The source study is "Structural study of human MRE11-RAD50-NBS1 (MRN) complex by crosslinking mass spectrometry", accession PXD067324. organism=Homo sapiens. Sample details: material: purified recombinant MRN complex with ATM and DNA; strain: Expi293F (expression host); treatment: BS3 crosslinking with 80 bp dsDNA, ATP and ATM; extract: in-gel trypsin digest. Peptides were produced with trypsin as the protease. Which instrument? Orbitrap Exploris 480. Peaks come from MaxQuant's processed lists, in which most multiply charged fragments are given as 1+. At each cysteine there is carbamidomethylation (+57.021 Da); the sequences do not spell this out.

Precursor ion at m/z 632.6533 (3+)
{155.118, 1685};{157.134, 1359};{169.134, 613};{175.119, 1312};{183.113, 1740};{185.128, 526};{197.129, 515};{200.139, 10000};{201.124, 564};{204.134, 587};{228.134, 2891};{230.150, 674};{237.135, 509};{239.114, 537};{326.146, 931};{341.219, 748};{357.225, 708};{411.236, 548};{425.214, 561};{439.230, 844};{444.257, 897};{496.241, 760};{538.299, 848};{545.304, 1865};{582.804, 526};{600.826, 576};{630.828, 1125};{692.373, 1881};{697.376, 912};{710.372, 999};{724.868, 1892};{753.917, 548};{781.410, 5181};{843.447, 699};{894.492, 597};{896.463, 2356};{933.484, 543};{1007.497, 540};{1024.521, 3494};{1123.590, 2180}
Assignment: none found
Neutral mass: 1894.938 Da